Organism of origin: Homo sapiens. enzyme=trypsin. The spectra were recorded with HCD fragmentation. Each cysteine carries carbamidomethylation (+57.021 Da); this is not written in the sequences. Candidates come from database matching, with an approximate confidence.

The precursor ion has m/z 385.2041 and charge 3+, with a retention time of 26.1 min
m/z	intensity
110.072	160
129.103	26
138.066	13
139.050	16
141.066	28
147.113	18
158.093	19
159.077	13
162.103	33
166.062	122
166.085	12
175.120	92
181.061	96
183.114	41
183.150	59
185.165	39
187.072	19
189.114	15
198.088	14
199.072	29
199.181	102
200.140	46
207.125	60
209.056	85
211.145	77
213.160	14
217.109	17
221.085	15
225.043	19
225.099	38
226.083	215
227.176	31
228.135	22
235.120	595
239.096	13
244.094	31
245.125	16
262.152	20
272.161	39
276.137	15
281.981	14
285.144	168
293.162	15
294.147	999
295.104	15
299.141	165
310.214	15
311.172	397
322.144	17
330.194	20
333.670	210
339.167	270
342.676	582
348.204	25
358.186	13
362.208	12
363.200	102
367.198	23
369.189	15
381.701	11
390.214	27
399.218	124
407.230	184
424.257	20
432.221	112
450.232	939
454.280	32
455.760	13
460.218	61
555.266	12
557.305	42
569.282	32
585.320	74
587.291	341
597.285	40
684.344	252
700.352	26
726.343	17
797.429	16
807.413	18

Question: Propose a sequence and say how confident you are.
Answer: ENILPHSTSR
Assignment confidence: 99%

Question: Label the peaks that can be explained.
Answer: y1 175.120, y2 262.152, y3 363.200, y4 450.232, y5 587.291, y5²⁺ 294.147, y6 684.344, y6²⁺ 342.676, y7 797.429, y7²⁺ 399.218, y8²⁺ 455.760, b2 244.094, y1-NH3 158.093, y2-NH3 245.125, y4-H2O 432.221, y4-NH3²⁺ 217.109, y5-H2O 569.282, y5-H2O²⁺ 285.144, y6-H2O²⁺ 333.670, y7-H2O²⁺ 390.214, b2-H2O 226.083, b3-H2O 339.167, int LP-CO 183.150, int IL-CO 199.181, int NI-CO 200.140, int PH-CO 207.125, int LP 211.145, int HS 225.099, int IL 227.176, int NI 228.135, int PH 235.120, int LPH 348.204, imm(H) 110.072

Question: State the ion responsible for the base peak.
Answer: Ion: y5²⁺. m/z: 294.147. Corresponds to the last 5 residues (HSTSR), charge 2+.

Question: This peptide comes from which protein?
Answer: E3 ubiquitin-protein ligase HECW2 (HECW2, Q9P2P5), residues 901 to 910.

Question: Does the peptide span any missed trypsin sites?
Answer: It has none.